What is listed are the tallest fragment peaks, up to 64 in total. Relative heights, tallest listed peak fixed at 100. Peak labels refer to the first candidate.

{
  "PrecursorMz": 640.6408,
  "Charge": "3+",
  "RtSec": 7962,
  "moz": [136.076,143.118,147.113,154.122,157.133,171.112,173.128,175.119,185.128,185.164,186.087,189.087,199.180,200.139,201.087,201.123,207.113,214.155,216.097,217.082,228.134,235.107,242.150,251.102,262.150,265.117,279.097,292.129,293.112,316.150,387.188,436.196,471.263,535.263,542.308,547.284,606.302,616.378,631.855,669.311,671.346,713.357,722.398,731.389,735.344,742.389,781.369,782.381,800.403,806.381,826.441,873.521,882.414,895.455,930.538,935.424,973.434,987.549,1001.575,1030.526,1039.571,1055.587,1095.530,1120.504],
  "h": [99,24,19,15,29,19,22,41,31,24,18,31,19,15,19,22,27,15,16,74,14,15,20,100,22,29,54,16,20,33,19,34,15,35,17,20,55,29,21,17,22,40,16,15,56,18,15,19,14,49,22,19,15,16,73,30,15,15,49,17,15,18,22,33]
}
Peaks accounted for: y1 +R at 175.119, y3 +M[Oxidation]N at 436.196, y4 +V at 535.263, y5 +A at 606.302, y6 +E at 735.344, y7 +A at 806.381, y8 +E at 935.424, y10 +GQ at 1120.504, b2 +SE at 217.082, b3 +V at 316.150, b4 +A at 387.188, y4-64 at 471.263, y6-64 at 671.346, a2 at 189.087, internal-VAA at 242.150
Candidates, best first:
- SEVAAGTALGQEAEAVM[Oxidation]NR, firm, 99%
Chemical formula: C77H130N24O31S; Matched intensity: 31%; Bonds covered: 11 of 18

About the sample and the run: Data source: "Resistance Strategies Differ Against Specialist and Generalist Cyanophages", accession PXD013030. Recorded for this sample: organism: Synechococcus; treatment: cyanophage infection. Proteolysis: trypsin. Recorded with HCD fragmentation (instrument: Q Exactive).